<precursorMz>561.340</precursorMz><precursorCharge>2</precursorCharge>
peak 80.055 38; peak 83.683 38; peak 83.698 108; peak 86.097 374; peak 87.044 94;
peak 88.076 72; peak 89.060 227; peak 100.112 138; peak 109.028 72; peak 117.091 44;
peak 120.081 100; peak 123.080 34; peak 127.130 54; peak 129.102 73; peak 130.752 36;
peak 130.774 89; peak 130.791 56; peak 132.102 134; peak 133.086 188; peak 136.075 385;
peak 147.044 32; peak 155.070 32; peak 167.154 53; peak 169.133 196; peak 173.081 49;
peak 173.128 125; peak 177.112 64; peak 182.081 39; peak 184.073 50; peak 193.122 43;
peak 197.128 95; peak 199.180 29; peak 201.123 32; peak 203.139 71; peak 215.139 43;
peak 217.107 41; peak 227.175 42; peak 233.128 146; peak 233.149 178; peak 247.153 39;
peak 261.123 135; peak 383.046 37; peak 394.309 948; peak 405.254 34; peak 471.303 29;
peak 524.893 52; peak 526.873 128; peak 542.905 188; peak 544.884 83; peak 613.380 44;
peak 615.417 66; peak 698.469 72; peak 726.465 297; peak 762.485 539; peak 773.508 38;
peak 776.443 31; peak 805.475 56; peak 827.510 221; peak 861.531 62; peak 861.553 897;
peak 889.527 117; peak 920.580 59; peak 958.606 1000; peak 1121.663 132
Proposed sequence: YPVFRILTL
Confidence: 99%
Mods: none | Molecular formula: C56H88N12O12 | Theoretical neutral mass: 1120.6645 Da | Explained intensity: 56% | Backbone bonds with an ion: 7 of 8 | Observed mass: 1120.665 Da
Explained peaks: imm(L/I) at 86.097, imm(F) at 120.081, y1 at 132.102, imm(Y) at 136.075, PV-CO internal at 169.133, PV internal at 197.128, IL-CO internal at 199.180, y2-H2O at 215.139, IL internal at 227.175, a2 at 233.128, y2 at 233.149, b2 at 261.123, PVFRI internal at 613.380, y5 at 615.417, PVFRIL internal at 726.465, y6 at 762.485, b6 at 776.443, a7 at 861.531, y7 at 861.553, b7 at 889.527, y8 at 958.606, prec at 1121.663

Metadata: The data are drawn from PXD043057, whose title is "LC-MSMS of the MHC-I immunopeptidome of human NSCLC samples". Origin (species): Homo sapiens. Recorded for this sample: material: lung tumor tissue; clinical group: non-small cell lung carcinoma; extract: MHC class I immunoprecipitation (W6/32), eluted peptides. These are peptides measured without any protease digest. For these measurements the instrument was orbitrap.